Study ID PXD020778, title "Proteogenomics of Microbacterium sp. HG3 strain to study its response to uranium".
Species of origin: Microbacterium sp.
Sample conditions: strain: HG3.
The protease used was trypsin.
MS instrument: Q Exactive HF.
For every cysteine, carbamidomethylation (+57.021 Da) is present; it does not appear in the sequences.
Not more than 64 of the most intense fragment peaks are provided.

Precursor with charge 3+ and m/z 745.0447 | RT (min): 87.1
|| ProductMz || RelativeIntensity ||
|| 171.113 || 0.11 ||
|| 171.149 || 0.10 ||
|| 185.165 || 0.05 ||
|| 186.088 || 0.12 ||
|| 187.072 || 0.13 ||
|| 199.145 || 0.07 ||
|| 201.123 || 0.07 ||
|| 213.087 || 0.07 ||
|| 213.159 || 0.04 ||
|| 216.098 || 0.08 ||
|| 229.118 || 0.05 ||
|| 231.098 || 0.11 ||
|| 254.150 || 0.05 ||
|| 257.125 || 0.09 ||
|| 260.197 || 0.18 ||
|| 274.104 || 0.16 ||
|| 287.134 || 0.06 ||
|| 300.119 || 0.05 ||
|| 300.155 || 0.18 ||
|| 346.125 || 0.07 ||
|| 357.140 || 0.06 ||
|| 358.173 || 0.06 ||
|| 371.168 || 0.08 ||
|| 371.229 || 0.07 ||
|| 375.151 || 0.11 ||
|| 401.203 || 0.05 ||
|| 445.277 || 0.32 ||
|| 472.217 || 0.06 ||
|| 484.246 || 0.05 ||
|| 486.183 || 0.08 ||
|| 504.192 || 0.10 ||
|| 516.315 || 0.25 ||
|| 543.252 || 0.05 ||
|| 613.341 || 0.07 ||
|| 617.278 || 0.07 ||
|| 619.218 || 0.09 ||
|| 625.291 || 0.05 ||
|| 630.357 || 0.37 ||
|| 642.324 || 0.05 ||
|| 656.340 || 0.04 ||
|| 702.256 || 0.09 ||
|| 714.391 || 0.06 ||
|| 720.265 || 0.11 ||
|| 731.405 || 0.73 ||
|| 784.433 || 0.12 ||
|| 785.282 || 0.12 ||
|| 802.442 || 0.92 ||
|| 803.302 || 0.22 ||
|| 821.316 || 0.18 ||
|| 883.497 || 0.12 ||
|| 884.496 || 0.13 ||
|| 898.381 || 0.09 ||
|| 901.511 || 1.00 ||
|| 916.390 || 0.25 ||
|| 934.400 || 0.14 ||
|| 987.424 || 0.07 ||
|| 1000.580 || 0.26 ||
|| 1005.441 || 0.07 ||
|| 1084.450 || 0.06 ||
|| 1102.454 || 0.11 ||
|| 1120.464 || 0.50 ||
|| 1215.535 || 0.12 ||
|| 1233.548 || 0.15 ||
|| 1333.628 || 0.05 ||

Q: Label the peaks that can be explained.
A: {"y(2)": 260.197, "y(4)": 445.277, "y(5)": 516.315, "y(6)": 630.357, "y(7)": 731.405, "y(8)": 802.442, "y(9)": 901.511, "y(10)": 1000.580, "b(3)": 274.104, "b(4)": 375.151, "b(5)": 504.192, "b(6)": 619.218, "b(7)": 720.265, "b(8)": 821.316, "b(9)": 934.400, "b(10)": 1005.441, "b(11)": 1120.464, "b(12)": 1233.548, "y(3)-NH3": 371.229, "y(8)-H2O": 784.433, "y(9)-H2O": 883.497, "b(4)-H2O": 357.140, "b(5)-H2O": 486.183, "b(7)-H2O": 702.256, "b(8)-H2O": 803.302, "b(9)-H2O": 916.390, "b(10)-H2O": 987.424, "b(11)-H2O": 1102.454, "b(12)-H2O": 1215.535, "int VA": 171.113, "int VV-CO": 171.149, "int LV-CO": 185.165, "int NA": 186.088, "int GE": 187.072, "int VV": 199.145, "int DL-CO": 201.123, "int ET-H2O": 213.087, "int LV": 213.159, "int TN": 216.098, "int DL": 229.118, "int ET": 231.098, "int AGQ": 257.125, "int ATN": 287.134, "int IAD": 300.155, "int TED": 346.125, "int ATNA": 358.173, "int NAGQ": 371.168, "int TIAD": 401.203, "y(9)-H2O isotope": 884.496}

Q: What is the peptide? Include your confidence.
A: SGETEDTTIADLVVATNAGQIK [firm, 99%]